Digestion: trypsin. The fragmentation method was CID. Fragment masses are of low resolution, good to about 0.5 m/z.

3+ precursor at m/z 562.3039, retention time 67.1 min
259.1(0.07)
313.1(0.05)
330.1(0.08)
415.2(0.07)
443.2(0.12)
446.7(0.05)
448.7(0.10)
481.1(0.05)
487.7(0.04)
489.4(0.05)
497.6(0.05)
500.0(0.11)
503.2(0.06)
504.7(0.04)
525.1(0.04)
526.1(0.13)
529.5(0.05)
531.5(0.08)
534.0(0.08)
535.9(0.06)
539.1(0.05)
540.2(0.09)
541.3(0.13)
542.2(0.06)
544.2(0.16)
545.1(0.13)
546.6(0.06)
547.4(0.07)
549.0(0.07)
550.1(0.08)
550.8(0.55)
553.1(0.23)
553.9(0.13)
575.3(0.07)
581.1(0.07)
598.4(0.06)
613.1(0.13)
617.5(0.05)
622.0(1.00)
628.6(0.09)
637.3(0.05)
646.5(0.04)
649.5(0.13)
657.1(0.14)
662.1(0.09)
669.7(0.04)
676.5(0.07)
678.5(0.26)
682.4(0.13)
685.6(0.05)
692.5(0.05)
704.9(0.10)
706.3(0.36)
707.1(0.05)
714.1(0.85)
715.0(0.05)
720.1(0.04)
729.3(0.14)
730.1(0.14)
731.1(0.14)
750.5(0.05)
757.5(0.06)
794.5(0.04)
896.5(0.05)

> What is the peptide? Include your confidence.
(cam)-NSAIPLKDLTNTNAR
Match probability: 0.85

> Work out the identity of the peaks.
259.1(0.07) b2+
313.1(0.05) b3-NH3+
330.1(0.08) b3+
415.2(0.07) ?
443.2(0.12) b4+
446.7(0.05) ?
448.7(0.10) b8++
481.1(0.05) ?
487.7(0.04) ?
489.4(0.05) ?
497.6(0.05) ?
500.0(0.11) ?
503.2(0.06) ?
504.7(0.04) ?
525.1(0.04) ?
526.1(0.13) ?
529.5(0.05) ?
531.5(0.08) ?
534.0(0.08) ?
535.9(0.06) ?
539.1(0.05) ?
540.2(0.09) b5+
541.3(0.13) ?
542.2(0.06) ?
544.2(0.16) ?
545.1(0.13) ?
546.6(0.06) ?
547.4(0.07) ?
549.0(0.07) ?
550.1(0.08) ?
550.8(0.55) ?
553.1(0.23) ?
553.9(0.13) ?
575.3(0.07) y5+
581.1(0.07) ?
598.4(0.06) ?
613.1(0.13) b11++ or y11-H2O++
617.5(0.05) ?
622.0(1.00) y11++
628.6(0.09) ?
637.3(0.05) ?
646.5(0.04) ?
649.5(0.13) ?
657.1(0.14) ?
662.1(0.09) ?
669.7(0.04) ?
676.5(0.07) y6+
678.5(0.26) y12++
682.4(0.13) ?
685.6(0.05) ?
692.5(0.05) ?
704.9(0.10) y13-H2O++
706.3(0.36) ?
707.1(0.05) ?
714.1(0.85) y13++
715.0(0.05) ?
720.1(0.04) ?
729.3(0.14) ?
730.1(0.14) ?
731.1(0.14) ?
750.5(0.05) ?
757.5(0.06) y14++
794.5(0.04) ?
896.5(0.05) b8+

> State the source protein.
2,3,4,5-tetrahydropyridine-2,6-dicarboxylate N-acetyltransferase (dapH, A6QGU8), residues 80 to 94.

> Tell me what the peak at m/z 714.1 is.
The ion observed at m/z 714.1 is y13++. It represents the last 13 residues (AIPLKDLTNTNAR), charge 2+.